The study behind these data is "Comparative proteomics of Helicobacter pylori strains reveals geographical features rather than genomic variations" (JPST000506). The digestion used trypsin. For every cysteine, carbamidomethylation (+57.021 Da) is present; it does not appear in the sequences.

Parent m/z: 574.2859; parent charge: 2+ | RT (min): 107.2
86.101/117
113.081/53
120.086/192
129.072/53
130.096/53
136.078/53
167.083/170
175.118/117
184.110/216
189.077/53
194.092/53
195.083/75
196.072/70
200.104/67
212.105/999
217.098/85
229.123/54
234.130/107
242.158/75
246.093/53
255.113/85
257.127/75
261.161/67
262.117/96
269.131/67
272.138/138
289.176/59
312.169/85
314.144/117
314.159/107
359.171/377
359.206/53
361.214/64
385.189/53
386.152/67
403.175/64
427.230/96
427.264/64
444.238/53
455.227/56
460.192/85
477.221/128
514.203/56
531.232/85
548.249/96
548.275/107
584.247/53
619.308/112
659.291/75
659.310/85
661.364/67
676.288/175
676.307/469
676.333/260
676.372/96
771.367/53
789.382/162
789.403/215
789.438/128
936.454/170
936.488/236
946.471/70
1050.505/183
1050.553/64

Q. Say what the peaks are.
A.
175.118 → y1
184.110 → a2
194.092 → b2-H2O
200.104 → GAA internal
212.105 → b2
246.093 → MN internal
261.161 → FI internal
262.117 → NF internal
272.138 → y2-NH3
359.171 → b3
403.175 → y3-NH3
455.227 → b4-NH3
460.192 → y4-NH3
477.221 → y4
531.232 → y5-NH3
619.308 → y6
659.291 → y7-NH3
676.307 → y7
789.403 → y8
936.488 → y9
1050.505 → y10

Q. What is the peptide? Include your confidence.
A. PNFIGAAGMNR - high

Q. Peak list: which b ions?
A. b2 and b3.

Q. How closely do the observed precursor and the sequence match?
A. A theoretical m/z of 574.2875 puts the error at -2.8 ppm.

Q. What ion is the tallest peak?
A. m/z 212.105: b2, the first 2 residues (PN), charge 1+.